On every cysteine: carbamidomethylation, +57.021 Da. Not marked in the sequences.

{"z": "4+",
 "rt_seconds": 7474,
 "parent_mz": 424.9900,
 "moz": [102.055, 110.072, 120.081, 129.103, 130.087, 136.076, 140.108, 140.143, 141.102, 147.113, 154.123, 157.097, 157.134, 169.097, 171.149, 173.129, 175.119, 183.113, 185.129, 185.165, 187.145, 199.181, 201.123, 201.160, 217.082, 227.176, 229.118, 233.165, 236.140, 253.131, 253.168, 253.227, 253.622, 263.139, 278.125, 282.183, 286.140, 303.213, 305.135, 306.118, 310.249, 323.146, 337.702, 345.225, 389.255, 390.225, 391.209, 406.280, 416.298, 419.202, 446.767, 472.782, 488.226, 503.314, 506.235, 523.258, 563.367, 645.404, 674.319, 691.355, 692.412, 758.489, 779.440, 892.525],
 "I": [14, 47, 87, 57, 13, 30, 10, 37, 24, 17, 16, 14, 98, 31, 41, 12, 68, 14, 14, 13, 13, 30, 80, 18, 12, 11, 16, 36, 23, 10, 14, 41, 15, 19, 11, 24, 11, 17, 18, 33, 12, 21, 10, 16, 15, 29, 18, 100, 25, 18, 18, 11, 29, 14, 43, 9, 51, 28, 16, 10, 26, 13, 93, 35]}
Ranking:
- QGHISPALLSEFLKR with an M+1 precursor, probability 0.80
- Q(deam)GHISPALLSEFLKR, probability 0.05
The 1 Da shift has two readings: isotope or deamidation.
Protein: Cytochrome b5 reductase 4 (CYB5R4, Q7L1T6)
Residues: 467-481
Protein's organism: Homo sapiens
Interpreted peaks for the leading candidate: 157.134 [int(AL-CO)]; 779.440 [y6]; 120.081 [Imm-F]; 201.123 [int(IS)]; 175.119 [y1]; 563.367 [y4]; 110.072 [Imm-H]; 506.235 [b5-NH3]; 892.525 [y7]; 306.118 [b3-NH3]; 169.097 [int(PA)]; 199.181 [int(LL-CO)]; 390.225 [y6^2]; 692.412 [y5]; 416.298 [y3]; 141.102 [int(PA-CO)]; 282.183 [int(PAL)]; 323.146 [b3]; 305.135 [b3-H2O]; 446.767 [y7^2]; 419.202 [b4-NH3]; 303.213 [y2]; 674.319 [b7-NH3]; 389.255 [int(FLK)]; 253.622 [b5-NH3^2]; 183.113 [int(IS-H2O)]; 185.129 [int(AL)]; 503.314 [y8^2]; 102.055 [Imm-E]; 217.082 [int(SE)]; 173.129 [int(IS-CO)]; 227.176 [int(LL)]; 253.131 [b5-H2O^2]; 691.355 [b7]; 337.702 [y5-H2O^2]; 523.258 [b5]

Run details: Organism: Homo sapiens. Recorded for this sample: material: peripheral blood mononuclear cells; treatment: untreated control; extract: cytoplasmic proteins; method: LC-MS/MS, Q Exactive. For digestion, trypsin was used. Which fragmentation method? HCD.